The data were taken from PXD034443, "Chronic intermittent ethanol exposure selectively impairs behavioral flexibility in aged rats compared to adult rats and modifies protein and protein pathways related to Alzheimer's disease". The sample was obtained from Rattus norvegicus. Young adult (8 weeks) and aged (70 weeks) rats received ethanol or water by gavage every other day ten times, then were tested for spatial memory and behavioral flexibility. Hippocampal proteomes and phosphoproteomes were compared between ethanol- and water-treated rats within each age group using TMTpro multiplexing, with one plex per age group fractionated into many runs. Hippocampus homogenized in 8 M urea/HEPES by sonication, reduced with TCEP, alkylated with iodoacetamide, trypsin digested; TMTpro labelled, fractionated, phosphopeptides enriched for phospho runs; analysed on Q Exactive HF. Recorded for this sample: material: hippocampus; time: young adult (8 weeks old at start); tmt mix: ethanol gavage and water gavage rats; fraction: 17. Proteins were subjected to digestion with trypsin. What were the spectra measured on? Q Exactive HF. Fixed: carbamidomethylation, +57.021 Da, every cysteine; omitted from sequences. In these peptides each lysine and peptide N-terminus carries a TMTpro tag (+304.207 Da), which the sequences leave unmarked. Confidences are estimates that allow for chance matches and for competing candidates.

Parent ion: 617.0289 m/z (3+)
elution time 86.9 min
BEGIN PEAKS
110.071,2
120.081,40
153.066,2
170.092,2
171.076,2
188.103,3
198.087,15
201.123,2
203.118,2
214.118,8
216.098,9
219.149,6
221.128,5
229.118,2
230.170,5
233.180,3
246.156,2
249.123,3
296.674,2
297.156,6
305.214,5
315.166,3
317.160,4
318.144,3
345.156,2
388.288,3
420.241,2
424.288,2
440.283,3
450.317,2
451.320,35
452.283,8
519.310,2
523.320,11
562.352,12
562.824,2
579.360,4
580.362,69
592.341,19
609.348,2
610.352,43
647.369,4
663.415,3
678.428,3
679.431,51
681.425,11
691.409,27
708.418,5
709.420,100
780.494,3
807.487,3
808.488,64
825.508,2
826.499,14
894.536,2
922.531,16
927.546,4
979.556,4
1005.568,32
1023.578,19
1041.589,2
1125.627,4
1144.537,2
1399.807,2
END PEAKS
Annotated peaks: 709.420 (b4), 580.362 (y2), 808.488 (b5), 679.431 (y3), 610.352 (b3), 120.081 (imm(F)), 451.320 (y1), 1005.568 (b7-H2O), 691.409 (b4-H2O), 592.341 (b3-H2O), 1023.578 (b7), 922.531 (b6), 198.087 (NT-H2O internal), 826.499 (y4), 562.352 (y2-H2O), 681.425 (a4), 523.320 (b2), 216.098 (NT internal), 452.283 (b1), 214.118 (VN internal), 297.156 (VNT-H2O internal), 305.214 (cleaved tag), 221.128 (TF-CO internal), 927.546 (y5), 780.494 (a5), 249.123 (TF internal), 188.103 (NT-CO internal), 315.166 (VNT internal), 201.123 (VE-CO internal), 1041.589 (y6), 229.118 (VE internal), 894.536 (a6), 424.288 (a1)
Putative peptide: FASVVNTFVEK [secure, 99%]
Formula: C74[13C]14H139N15[15N]4O23 | Calculated monoisotopic mass: 1848.0642 Da | Precursor error: +0.3 ppm | Share of listed intensity explained: 88% | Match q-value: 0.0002 | Protein match: Nudix hydrolase 15 (Nudt15, A0ABK0M5Z8) | Protein's organism: Rattus norvegicus | Residues the ladder does not order: none